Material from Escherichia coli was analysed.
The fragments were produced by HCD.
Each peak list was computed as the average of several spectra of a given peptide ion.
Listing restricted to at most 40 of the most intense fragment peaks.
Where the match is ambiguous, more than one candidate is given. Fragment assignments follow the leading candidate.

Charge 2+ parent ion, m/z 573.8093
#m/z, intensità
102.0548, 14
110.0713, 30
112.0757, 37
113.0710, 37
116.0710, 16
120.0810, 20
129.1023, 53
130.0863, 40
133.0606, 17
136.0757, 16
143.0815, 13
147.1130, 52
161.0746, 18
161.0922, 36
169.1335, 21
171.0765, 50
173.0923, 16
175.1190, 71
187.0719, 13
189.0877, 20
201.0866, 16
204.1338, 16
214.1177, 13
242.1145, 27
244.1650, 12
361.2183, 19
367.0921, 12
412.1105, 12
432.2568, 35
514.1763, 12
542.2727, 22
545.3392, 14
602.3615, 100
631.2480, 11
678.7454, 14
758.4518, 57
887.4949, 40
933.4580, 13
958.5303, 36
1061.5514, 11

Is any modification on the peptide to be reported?
Yes. Mods: formylation on K5.

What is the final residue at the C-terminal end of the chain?
Arginine, symbol R.

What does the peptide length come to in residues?
A total of 11 residues.

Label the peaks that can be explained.
175.1190 (y1 +R); 361.2183 (y3 +SV); 432.2568 (y4 +A); 545.3392 (y5 +I); 602.3615 (y6 +G); 758.4518 (y7 +K(+27.99)); 887.4949 (y8 +E); 958.5303 (y9 +A); 189.0877 (b2 +TS); 171.0765 (b2-H2O); 242.1145 (b3-H2O); 161.0922 (a2); 173.0923 (int. AE-CO); 201.0866 (int. AE); 214.1177 (int. K(+27.99)G); 102.0548 (E immonium)

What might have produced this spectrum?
{"TSAEK(+27.99)GIASVR": 0.99}

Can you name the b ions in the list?
b2.

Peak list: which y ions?
y1, y3, y4, y5, y6, y7, y8 and y9.

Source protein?
UPF0339 protein YegP (yegP, P76402), residues 37 to 47.